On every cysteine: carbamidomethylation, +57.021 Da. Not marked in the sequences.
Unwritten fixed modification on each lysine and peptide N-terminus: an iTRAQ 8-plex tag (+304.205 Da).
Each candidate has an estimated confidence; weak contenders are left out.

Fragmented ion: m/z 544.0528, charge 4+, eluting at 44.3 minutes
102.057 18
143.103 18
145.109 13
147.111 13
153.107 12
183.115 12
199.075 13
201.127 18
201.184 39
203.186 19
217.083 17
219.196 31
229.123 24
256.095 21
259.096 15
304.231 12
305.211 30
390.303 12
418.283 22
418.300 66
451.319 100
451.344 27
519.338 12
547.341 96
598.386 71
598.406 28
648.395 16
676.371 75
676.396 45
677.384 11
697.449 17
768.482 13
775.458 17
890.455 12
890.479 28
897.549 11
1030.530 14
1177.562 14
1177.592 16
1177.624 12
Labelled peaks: y(1) +K 451.319 | y(2) +F 598.386 | y(3) +V 697.449 | y(4) +A 768.482 | y(5) +E 897.549 | b(1) +L 418.300 | b(2) +E 547.341 | b(3) +E 676.371 | b(4) +V 775.458 | b(5) +D 890.479 | b(8) +ASE 1177.592 | b(7)-H2O 1030.530 | a(1) 390.303 | a(2) 519.338 | a(3) 648.395 | internal SE 217.083 | intact tag 305.211
Top candidate: LEEVDASEVEAVFK (high)
PTMs: only the fixed ones
Monoisotopic mass: 2172.1775 Da
Error: +2.1 ppm
Cleavages seen: 11 of 13
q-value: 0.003
Residues the ladder does not order: A6-E8

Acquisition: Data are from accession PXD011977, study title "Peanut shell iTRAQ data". The material is from Arachis hypogaea. Sample details: run type: fraction series; material: shell; extract: high-pH reversed-phase peptide fraction; itraq channels: mixed treatment conditions. The proteins underwent trypsin digestion. Measurements were performed with TripleTOF 5600 as the instrument.